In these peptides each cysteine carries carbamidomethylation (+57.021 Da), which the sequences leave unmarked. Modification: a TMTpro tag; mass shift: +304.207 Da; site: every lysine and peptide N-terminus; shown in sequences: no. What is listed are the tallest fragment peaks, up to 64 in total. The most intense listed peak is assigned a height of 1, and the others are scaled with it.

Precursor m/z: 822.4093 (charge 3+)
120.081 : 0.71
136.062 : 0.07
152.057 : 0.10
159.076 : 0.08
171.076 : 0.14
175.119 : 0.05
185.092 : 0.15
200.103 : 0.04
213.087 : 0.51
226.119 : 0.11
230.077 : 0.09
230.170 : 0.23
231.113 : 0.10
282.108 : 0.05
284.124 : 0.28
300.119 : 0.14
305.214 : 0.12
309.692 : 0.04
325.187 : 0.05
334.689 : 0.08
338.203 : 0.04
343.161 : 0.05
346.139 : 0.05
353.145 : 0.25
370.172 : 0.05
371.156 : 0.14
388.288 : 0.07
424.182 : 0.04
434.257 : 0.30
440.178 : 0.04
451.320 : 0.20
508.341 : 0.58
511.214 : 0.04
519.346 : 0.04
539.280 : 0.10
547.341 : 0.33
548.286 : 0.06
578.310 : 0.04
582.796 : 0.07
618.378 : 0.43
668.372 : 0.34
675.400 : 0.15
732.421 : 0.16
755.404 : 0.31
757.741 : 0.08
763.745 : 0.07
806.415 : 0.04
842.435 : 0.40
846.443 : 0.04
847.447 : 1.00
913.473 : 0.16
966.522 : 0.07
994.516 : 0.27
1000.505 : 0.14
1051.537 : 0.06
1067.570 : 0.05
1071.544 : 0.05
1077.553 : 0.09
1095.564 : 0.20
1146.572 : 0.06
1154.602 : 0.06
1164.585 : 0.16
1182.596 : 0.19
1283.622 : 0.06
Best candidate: ELAGGDFTSPDASASSCGK, 99%
Modifications: only the fixed ones | Theoretical neutral mass: 2464.2037 Da | Precursor error: +1.0 ppm | Share of listed intensity explained: 79% | Cleavages seen: 17 of 18 | Source protein: Neurabin-1 (PPP1R9A, Q9ULJ8) | Location: 363-381
Ion assignments:
451.320 → y1
508.341 → y2
668.372 → y3
334.689 → y3(2+)
755.404 → y4
842.435 → y5
913.473 → y6
1000.505 → y7
1071.544 → y8
1283.622 → y10
434.257 → b1
547.341 → b2
618.378 → b3
675.400 → b4
732.421 → b5
847.447 → b6
994.516 → b7
1095.564 → b8
1182.596 → b9
1077.553 → b8-H2O
1164.585 → b9-H2O
519.346 → a2
966.522 → a7
1067.570 → a8
1154.602 → a9
159.076 → int AS
185.092 → int SP
213.087 → int PD
230.077 → int GGD
282.108 → int SPD-H2O
284.124 → int PDA
300.119 → int SPD
371.156 → int SPDA
120.081 → immonium F
305.214 → whole tag

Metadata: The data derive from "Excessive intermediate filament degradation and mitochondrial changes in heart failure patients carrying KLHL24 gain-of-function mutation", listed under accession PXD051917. This one is from Homo sapiens. Cardiomyocytes were lysed in SDS, reduced, alkylated, digested with trypsin, labelled with TMTpro, pooled and split into 20 high-pH fractions. FFPE heart tissue was digested label-free. Both were run on nanoLC C18 with Orbitrap Exploris 480 DDA. Protease: trypsin. Precursors were fragmented using HCD; instrument: Orbitrap Exploris 480.